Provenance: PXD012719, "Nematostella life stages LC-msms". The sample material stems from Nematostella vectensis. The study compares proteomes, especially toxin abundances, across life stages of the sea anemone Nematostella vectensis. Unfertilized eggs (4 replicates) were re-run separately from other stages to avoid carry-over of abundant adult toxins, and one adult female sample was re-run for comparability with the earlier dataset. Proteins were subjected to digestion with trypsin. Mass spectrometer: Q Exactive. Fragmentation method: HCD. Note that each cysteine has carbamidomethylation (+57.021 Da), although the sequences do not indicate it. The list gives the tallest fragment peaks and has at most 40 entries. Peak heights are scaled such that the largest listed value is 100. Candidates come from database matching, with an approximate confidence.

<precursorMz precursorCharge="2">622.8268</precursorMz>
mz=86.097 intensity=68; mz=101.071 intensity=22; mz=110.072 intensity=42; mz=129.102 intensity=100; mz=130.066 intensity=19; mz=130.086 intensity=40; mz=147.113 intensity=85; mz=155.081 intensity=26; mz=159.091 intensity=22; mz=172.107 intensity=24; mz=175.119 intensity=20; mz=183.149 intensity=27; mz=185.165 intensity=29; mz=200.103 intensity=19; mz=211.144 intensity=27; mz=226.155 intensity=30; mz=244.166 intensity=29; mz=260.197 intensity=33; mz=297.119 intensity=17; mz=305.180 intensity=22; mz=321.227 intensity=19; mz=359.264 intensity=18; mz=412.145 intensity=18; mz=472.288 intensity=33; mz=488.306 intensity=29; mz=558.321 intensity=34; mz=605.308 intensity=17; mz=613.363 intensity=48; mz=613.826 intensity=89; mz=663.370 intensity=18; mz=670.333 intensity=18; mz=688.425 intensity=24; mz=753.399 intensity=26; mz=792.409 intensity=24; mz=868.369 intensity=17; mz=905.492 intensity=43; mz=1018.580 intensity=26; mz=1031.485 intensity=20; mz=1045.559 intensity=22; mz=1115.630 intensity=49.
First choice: QANDQTVEVIK
Confidence: near certain, 99%
Modified residues: none
Chemical formula: C52H89N15O20
Error: -1.4 ppm
Explained intensity: 47%
Cleavages seen: 6 of 10
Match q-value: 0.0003
Protein: Epidermal retinol dehydrogenase 2 (NEMVEDRAFT_v1g194889, A7SZ09)
Protein positions: 72-82
Species: Nematostella vectensis
Interpreted peaks:
mz=86.097 intensity=68 id=L/I immonium; mz=101.071 intensity=22 id=a_1; mz=110.072 intensity=42 id=none; mz=129.102 intensity=100 id=y_1-H2O; mz=130.066 intensity=19 id=none; mz=130.086 intensity=40 id=y_1-NH3; mz=147.113 intensity=85 id=y_1; mz=155.081 intensity=26 id=none; mz=159.091 intensity=22 id=none; mz=172.107 intensity=24 id=a_2; mz=175.119 intensity=20 id=none; mz=183.149 intensity=27 id=none; mz=185.165 intensity=29 id=none; mz=200.103 intensity=19 id=b_2; mz=211.144 intensity=27 id=none; mz=226.155 intensity=30 id=none; mz=244.166 intensity=29 id=none; mz=260.197 intensity=33 id=y_2; mz=297.119 intensity=17 id=b_3-NH3; mz=305.180 intensity=22 id=none; mz=321.227 intensity=19 id=none; mz=359.264 intensity=18 id=y_3; mz=412.145 intensity=18 id=b_4-NH3; mz=472.288 intensity=33 id=none; mz=488.306 intensity=29 id=y_4; mz=558.321 intensity=34 id=none; mz=605.308 intensity=17 id=none; mz=613.363 intensity=48 id=none; mz=613.826 intensity=89 id=p-H2O++; mz=663.370 intensity=18 id=none; mz=670.333 intensity=18 id=none; mz=688.425 intensity=24 id=y_6; mz=753.399 intensity=26 id=none; mz=792.409 intensity=24 id=none; mz=868.369 intensity=17 id=none; mz=905.492 intensity=43 id=none; mz=1018.580 intensity=26 id=none; mz=1031.485 intensity=20 id=none; mz=1045.559 intensity=22 id=y_9; mz=1115.630 intensity=49 id=none.